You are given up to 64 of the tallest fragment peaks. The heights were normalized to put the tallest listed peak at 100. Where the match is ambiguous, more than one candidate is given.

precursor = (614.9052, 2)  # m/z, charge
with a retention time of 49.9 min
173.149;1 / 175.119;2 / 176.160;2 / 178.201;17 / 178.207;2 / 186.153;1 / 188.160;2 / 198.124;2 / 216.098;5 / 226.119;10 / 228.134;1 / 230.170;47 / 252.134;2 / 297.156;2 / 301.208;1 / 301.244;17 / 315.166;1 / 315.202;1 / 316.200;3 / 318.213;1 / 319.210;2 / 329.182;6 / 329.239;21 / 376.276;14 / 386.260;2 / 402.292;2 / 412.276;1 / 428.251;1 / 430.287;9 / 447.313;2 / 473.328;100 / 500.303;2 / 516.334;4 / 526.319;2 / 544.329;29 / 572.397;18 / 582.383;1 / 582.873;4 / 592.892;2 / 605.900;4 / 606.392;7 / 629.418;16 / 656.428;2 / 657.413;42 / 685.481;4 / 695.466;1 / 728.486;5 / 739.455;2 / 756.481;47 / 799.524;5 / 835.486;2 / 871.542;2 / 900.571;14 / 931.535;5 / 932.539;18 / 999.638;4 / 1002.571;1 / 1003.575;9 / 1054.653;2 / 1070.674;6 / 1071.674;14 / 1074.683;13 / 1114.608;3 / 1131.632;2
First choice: [TMT6plex]-VTNIVPK[TMT6plex] - very high
Mods: a TMT 6/10/11-plex tag on the N-terminus and a TMT 6/10/11-plex tag on K7
Molecular formula: C51[13C]8H103N11[15N]2O14
Precursor mass error: +0.2 ppm
Bonds covered: 6 of 6
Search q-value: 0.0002
Order not fixed by the main ion series: none
Fragment ions: 473.328 [y2], 756.481 [b5], 230.170 [tag ion], 657.413 [b4], 544.329 [b3], 329.239 [b1], 572.397 [y3], 301.244 [a1], 629.418 [a4], 900.571 [y6], 376.276 [y1], 430.287 [b2], 606.392 [precursor-NH3++], 329.182 [int. TNI], 728.486 [a5], 799.524 [y5], 216.098 [int. TN], 605.900 [precursor-H2O++], 685.481 [y4], 516.334 [a3], 526.319 [b3-H2O], 739.455 [b5-NH3], 402.292 [a2], 228.134 [int. NI], 412.276 [b2-H2O], 428.251 [int. TNIV]

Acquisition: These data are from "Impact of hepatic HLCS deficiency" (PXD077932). The sample was taken from Mus musculus. Conditions of this sample: run type: fraction series; material: liver; genotype: Hlcs floxed; time: 24 h fasted; tmt mix: eGFP-injected control and iCre-injected Hlcs liver knockout; fraction: 11. Protein digestion was performed with trypsin. Tandem mass spectra were obtained on Orbitrap Fusion Lumos by means of HCD fragmentation.